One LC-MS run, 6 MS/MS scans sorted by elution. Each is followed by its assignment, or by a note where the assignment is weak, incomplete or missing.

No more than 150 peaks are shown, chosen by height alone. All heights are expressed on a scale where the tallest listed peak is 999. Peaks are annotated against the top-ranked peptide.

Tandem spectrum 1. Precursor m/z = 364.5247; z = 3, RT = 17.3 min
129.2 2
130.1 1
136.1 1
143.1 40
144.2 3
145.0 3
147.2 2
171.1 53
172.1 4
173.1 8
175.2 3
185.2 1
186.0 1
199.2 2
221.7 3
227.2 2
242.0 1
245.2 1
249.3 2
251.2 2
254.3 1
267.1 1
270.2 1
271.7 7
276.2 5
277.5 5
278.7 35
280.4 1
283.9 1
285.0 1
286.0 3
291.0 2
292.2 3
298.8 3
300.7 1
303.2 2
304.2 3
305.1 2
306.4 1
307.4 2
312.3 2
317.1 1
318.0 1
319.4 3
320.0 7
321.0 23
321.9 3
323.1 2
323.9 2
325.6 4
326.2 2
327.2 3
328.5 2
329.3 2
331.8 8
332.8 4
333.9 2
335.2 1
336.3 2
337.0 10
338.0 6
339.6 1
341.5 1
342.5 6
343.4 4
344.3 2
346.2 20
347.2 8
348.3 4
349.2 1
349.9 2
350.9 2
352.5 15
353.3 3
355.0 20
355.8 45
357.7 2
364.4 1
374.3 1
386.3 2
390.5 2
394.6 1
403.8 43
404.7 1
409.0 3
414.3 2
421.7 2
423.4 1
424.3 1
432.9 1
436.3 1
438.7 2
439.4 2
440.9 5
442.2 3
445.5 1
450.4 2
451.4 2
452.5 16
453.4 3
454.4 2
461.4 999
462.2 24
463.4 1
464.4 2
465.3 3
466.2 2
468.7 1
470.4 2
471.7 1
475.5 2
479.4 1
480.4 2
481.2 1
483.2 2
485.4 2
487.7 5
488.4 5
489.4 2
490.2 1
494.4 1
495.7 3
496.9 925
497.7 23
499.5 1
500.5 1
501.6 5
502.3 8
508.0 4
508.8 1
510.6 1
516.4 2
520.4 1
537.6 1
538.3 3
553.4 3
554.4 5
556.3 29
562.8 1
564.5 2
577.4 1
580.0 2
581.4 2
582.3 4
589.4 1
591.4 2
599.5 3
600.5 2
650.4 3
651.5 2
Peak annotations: y8^2 461.4, y9^2 496.9, b2 171.1, y7^2 403.8, a2 143.1
Suggested sequence: VAN[Deamidated]RPGGYTR
Certainty: 0.40

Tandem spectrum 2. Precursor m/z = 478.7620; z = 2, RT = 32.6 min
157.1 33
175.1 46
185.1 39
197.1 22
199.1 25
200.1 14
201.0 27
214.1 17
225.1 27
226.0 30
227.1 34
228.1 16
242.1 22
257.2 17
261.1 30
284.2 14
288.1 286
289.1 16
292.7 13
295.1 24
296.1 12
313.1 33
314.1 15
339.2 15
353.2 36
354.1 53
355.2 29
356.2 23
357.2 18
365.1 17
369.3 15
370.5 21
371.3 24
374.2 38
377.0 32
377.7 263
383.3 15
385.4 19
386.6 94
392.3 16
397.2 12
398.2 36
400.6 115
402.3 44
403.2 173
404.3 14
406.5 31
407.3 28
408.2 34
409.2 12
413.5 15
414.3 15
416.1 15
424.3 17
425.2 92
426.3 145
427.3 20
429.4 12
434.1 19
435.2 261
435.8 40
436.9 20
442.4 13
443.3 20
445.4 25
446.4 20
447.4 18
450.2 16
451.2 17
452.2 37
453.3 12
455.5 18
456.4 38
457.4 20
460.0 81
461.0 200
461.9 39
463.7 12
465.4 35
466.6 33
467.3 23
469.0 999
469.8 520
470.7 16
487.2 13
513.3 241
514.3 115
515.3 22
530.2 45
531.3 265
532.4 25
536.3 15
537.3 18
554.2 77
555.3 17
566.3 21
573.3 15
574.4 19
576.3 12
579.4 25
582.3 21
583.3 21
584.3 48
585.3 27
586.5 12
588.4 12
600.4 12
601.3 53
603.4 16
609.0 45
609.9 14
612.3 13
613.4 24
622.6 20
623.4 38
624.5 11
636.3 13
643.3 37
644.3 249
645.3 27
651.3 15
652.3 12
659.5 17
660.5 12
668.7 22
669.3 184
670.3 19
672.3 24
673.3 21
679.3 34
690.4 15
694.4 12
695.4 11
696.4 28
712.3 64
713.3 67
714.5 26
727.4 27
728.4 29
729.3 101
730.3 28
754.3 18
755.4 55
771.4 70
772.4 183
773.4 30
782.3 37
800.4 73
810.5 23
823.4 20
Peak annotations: y2 288.1, y4 531.3, y7^2 435.2, y5 644.3, b6 669.3, y6 772.4, y3 403.2, b4 426.3, y6^2 386.6, b5 554.2, y6-NH3 755.4, y1 175.1, b2 185.1, b7 782.3, b4-H2O 408.2, b3 313.1, y6 isotope 773.4, y5 isotope 645.3, y4 isotope 532.4, b3-H2O 295.1, b4 isotope 427.3, b6 isotope 670.3, b5 isotope 555.3, y3 isotope 404.3
Suggested sequence: SPQLQN[Deamidated]LR
Certainty: 0.50
Competing matches: SPQLENLR, 0.50

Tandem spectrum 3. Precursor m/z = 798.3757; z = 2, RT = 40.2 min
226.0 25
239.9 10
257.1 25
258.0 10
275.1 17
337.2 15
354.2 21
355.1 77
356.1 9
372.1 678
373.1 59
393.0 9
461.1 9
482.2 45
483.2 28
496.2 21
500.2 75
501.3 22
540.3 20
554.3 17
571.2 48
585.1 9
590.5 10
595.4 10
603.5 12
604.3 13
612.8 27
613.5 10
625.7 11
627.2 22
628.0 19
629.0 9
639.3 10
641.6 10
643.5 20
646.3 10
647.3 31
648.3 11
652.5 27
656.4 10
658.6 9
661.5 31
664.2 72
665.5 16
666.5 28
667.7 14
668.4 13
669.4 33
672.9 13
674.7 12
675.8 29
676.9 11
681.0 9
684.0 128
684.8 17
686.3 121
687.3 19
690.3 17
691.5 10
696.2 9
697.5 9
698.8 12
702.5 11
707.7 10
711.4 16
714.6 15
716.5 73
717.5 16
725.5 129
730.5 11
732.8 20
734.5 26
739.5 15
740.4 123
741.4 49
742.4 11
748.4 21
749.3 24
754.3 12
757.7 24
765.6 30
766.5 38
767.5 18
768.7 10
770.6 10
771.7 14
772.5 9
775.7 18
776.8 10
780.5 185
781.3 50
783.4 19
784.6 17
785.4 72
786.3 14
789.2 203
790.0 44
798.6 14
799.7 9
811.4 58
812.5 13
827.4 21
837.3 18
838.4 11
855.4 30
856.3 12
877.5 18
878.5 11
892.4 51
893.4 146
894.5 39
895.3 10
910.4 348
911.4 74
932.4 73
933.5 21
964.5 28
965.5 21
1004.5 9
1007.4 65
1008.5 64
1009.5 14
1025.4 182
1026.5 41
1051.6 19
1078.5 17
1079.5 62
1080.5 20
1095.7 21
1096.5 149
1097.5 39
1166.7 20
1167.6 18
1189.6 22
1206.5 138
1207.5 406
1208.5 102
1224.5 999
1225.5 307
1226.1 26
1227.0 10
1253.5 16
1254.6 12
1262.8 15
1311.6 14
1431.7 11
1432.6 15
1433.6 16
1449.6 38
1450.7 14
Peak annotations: b10 1224.5, y3 372.1, b10-NH3 1207.5, b7 910.4, b10 isotope 1225.5, precursor-H2O^2 789.2, b8 1025.4, b9 1096.5, b7-NH3 893.4, b10-H2O 1206.5, b12^2 or y12-H2O^2 725.5, y6 686.3, b10-NH3 isotope 1208.5, y3-NH3 355.1, y4 500.2, b7 isotope 911.4, y8 932.4, b5 664.2, y7 785.4, b8-H2O 1007.4, b9-NH3 1079.5, y3 isotope 373.1, b6 811.4, b7-H2O 892.4, y5 571.2, y4-H2O 482.2, b8 isotope 1026.5, b7-NH3 isotope 894.5, b9 isotope 1097.5, b5-NH3 647.3, y12^2 734.5, y3-H2O 354.2, y8 isotope 933.5, b9-NH3 isotope 1080.5, y6 isotope 687.3, y7 isotope 786.3, b6 isotope 812.5, b5-NH3 isotope 648.3, y3-NH3 isotope 356.1
Suggested sequence: QRESYFVDAQPQQ
Certainty: 0.99
Formula: C69H102N20O24
Intensity explained: 68%
Bonds covered: 7 of 12

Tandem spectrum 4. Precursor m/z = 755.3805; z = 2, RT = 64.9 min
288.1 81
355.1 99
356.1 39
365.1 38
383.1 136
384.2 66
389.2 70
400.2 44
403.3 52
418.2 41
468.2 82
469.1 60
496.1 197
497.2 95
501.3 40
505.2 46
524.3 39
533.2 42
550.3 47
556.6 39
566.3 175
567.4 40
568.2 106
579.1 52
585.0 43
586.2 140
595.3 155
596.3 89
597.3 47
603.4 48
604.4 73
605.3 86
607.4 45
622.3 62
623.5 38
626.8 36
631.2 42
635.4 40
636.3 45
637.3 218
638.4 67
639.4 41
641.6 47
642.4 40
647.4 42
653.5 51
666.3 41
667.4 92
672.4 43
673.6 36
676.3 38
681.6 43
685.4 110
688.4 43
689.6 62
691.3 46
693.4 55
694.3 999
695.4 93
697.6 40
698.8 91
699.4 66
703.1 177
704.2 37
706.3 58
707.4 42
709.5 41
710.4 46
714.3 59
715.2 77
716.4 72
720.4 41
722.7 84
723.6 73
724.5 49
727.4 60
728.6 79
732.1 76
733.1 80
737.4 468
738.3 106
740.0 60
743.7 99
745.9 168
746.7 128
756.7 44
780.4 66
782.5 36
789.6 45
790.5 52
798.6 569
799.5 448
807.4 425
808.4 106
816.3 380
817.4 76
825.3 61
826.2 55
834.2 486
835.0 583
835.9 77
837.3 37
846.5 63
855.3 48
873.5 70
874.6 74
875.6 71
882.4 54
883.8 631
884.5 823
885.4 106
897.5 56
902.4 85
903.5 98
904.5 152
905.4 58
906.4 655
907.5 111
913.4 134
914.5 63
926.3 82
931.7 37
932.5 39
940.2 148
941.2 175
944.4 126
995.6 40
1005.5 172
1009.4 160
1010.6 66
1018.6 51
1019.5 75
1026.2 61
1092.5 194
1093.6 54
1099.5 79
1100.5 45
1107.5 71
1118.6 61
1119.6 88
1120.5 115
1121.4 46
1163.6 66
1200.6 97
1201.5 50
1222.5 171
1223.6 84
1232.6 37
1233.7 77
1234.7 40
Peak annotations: y6 694.3, y8 906.4, y7 807.4, b9 816.3, y5 637.3, y10 1092.5, b8 703.1, y4 566.3, y9 1005.5, b13 1222.5, b7-H2O 586.2, b11 944.4, y8 isotope 907.5, y7 isotope 808.4, y6 isotope 695.4, b13 isotope 1223.6, b11-H2O 926.3, y2 288.1, b9 isotope 817.4, b12 1107.5, b10 873.5, y5 isotope 638.4, y11 1163.6, y10 isotope 1093.6, y3 403.3, b10-H2O 855.3, b6 505.2, b5-H2O 400.2, b5 418.2, y4 isotope 567.4, y12-H2O 1232.6, b8 isotope 704.2
Suggested sequence: N[Deamidated]SGSASVVLGAYDLR
Certainty: 0.98
Formula: C64H104N18O24
Intensity explained: 31%
Bonds covered: 10 of 14

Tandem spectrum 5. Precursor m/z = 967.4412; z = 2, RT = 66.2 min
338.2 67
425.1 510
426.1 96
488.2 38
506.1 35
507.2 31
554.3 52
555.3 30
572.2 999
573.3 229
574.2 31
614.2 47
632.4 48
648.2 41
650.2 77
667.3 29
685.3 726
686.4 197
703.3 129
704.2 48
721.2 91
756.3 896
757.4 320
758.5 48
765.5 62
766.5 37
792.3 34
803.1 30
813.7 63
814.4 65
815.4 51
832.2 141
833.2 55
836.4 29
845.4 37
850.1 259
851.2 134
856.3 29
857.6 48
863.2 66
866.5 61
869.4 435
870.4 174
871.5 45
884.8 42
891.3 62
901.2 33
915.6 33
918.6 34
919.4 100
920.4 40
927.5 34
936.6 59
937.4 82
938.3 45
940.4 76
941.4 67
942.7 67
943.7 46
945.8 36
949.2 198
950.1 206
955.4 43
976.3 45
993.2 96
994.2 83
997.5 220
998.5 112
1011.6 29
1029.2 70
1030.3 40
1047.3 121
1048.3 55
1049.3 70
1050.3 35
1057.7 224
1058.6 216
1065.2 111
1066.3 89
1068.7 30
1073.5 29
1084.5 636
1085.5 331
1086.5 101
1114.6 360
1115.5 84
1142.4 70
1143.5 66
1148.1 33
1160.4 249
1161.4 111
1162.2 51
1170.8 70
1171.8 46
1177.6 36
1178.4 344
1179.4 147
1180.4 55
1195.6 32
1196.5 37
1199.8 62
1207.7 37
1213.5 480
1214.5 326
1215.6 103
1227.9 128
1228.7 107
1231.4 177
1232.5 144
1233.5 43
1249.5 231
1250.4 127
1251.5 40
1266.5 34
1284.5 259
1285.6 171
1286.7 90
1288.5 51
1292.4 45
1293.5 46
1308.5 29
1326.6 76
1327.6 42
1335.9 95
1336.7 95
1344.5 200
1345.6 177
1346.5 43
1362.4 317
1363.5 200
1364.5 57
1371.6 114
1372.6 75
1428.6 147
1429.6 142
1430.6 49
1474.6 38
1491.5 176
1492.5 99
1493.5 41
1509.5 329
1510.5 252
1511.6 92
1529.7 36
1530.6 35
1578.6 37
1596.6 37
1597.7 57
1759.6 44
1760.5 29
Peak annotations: y4 572.2, y6 756.3, y5 685.3, y9 1084.5, y3 425.1, y10 1213.5, y7 869.4, b12 1178.4, y9 isotope 1085.5, b15 1509.5, y10 isotope 1214.5, y6 isotope 757.4, b14 1362.4, b9 850.1, y11 1284.5, b15 isotope 1510.5, b12-H2O 1160.4, b13 1249.5, y4 isotope 573.3, y8 997.5, b14-H2O 1344.5, b14 isotope 1363.5, b13-H2O 1231.4, b14-H2O isotope 1345.6, b15-H2O 1491.5, y7 isotope 870.4, y11 isotope 1285.6, y13 1428.6, b12 isotope 1179.4, b13-H2O isotope 1232.5, y13 isotope 1429.6, b9-H2O 832.2, b9 isotope 851.2, b8-H2O 703.3, b13 isotope 1250.4, b11-H2O 1047.3, y12 1371.6, y8 isotope 998.5, b11 1065.2, b15-H2O isotope 1492.5, y3 isotope 426.1, b8 721.2, b11 isotope 1066.3, b10 937.4, b7 650.2, y12 isotope 1372.6, y2 338.2, y4-H2O 554.3, b10 isotope 938.3, b17 1759.6, b5-H2O 488.2, y10-NH3 1196.5, b16 1596.6, b16-H2O 1578.6, y14 1529.7, b5 506.1, y14 isotope 1530.6, y11-H2O 1266.5, b17 isotope 1760.5, y5-H2O 667.3
Suggested sequence: SN[Deamidated]SDTGSAESQIALFSYR
Certainty: 0.95
Formula: C81H124N22O33
Intensity explained: 67%
Bonds covered: 14 of 17

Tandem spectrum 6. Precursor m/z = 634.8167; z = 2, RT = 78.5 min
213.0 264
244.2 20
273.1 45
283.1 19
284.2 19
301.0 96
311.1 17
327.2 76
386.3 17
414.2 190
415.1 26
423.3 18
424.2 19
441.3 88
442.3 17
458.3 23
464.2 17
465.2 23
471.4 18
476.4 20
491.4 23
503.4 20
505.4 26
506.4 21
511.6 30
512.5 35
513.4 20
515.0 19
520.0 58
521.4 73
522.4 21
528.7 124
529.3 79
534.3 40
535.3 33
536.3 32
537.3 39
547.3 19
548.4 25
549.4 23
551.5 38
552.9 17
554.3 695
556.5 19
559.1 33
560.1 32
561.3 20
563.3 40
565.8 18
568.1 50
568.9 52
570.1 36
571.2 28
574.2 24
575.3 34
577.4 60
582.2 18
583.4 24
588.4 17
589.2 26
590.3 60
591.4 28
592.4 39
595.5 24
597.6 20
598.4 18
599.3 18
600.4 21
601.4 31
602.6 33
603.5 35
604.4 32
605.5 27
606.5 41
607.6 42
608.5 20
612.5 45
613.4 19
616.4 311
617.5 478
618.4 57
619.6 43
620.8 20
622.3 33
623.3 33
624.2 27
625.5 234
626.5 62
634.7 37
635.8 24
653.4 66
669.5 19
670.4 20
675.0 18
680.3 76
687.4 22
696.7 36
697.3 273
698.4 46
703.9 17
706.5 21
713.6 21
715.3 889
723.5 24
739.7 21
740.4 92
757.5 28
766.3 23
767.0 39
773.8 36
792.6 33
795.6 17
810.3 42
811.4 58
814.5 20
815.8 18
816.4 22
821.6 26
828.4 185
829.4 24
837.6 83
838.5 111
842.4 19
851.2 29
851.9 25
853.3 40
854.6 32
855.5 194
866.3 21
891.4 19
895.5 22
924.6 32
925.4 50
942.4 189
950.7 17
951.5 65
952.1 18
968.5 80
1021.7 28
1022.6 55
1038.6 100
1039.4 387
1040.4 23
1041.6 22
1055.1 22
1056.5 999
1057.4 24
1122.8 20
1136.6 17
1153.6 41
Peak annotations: b9 1056.5, b6 715.3, y5 554.3, b9-NH3 1039.4, b5 616.4, b6-H2O 697.3, y2 213.0, y8 855.5, b3 414.2, b8 942.4, b7 828.4, b9-H2O 1038.6, b2 301.0, y7 740.4, y4 441.3, y9 968.5, y3 327.2, y6 653.4, y9-NH3 951.5, b7-NH3 811.4, b8-NH3 925.4, b6-H2O isotope 698.4, a2 273.1, b10 1153.6, b3 isotope 415.1, b7 isotope 829.4, b9 isotope 1057.4, b9-NH3 isotope 1040.4, y4 isotope 442.3
Suggested sequence: NWIDSVLNNPP
Certainty: 0.99
Formula: C57H85N15O18
Intensity explained: 56%
Bonds covered: 9 of 10

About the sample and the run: The digesting enzyme was trypsin. Fragmentation by CID; spectra measured on LTQ Orbitrap Velos. Fragment tolerance: 0.5 m/z.